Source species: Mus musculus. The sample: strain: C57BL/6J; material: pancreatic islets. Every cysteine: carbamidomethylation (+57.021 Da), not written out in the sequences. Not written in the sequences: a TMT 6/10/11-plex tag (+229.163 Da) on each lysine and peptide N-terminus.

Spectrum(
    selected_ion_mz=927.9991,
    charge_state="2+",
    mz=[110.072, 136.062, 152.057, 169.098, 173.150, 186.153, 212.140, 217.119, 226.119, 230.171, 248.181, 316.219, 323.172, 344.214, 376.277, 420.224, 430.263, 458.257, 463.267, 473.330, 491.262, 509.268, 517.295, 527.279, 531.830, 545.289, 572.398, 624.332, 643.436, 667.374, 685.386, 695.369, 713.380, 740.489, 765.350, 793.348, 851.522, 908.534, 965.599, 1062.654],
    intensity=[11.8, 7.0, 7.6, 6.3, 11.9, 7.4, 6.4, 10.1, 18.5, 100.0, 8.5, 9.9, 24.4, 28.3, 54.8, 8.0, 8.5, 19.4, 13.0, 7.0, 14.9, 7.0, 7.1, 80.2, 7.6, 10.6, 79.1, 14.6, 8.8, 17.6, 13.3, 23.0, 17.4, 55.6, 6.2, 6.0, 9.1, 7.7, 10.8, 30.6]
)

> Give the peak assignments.
y1 +K (376.277), y3 +PV (572.398), y4 +A (643.436), y5 +P (740.489), y7 +PQ (965.599), y8 +P (1062.654), y8++ (531.830), b1 +N (344.214), b2 +N (458.257), b5 +S[+79.9663]PA (793.348), y6-NH3 (851.522), b3-H3PO4 (527.279), b4-H3PO4 (624.332), b5-H3PO4 (695.369), a1 (316.219), a2 (430.263), a5 (765.350), int PA (169.098), int PQ (226.119), int PPQ (323.172), int PPQP (420.224), int PAPPQ (491.262), tag ion (230.171)

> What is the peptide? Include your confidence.
NNS[+79.9663]PAPPQPAPVK
How sure: near certain

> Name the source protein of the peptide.
Cyclin-dependent kinase 12 (Cdk12, Q14AX6), residues 1077 to 1089.

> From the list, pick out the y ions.
y1, y3, y4, y5, y7 and y8.

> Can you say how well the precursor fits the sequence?
The calculated m/z comes out at 927.9976, for an error of +1.6 ppm.

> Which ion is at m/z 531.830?
For m/z 531.830, the assignment is y8++: the last 8 residues (PPQPAPVK), charge 2+.